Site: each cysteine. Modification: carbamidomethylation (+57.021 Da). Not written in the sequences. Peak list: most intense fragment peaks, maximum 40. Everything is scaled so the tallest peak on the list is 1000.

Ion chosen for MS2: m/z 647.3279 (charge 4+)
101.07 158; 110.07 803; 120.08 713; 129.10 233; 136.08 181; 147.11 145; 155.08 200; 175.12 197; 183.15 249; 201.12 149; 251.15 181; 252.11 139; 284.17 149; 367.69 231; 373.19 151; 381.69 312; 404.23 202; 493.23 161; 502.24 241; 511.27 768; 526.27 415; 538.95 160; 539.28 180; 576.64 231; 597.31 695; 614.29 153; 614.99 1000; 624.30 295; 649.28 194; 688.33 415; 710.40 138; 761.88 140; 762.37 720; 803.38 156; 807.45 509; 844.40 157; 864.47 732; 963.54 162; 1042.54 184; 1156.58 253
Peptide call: HKDMHIPGSPFQFTVGPIAGGGAHK
Posterior probability: 0.99
Molecular formula: C117H176N34O31S; Monoisotopic mass: 2585.2961 Da; Bond coverage: 14 of 24; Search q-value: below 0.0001; From protein: Uncharacterized protein (DPMN_118122, A0A9D4JN80); Location: 3411-3435; Observed mass: 2585.282 Da; Residues the ladder does not order: H1-H5, P7-S9, P10-F11, G20-A23
Marked peaks:
y1 147.11
y2 284.17
y6 526.27
y7 597.31
y8 710.40
y9 807.45
y9^2 404.23
y10 864.47
y11 963.54
b5 649.28
b6 762.37
b6^2 381.69
b9^2 502.24
b11^2 624.30
b12^2 688.33
b13^2 761.88
y1-H2O 129.10
b9-H2O^2 493.23
b14-H2O^2 803.38
internal-PG 155.08
internal-TV 201.12
internal-HI 251.15
internal-PFQ 373.19
internal-PGSPFQ 614.29
immonium Q 101.07
immonium H 110.07
immonium F 120.08

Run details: Species of origin: Dreissena rostriformis bugensis. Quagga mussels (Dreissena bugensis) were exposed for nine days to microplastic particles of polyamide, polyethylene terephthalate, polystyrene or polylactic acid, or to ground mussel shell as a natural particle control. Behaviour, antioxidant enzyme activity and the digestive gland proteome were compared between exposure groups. Sample details: material: digestive gland. The peptides result from digestion with trypsin. Spectra from Q Exactive HF-X.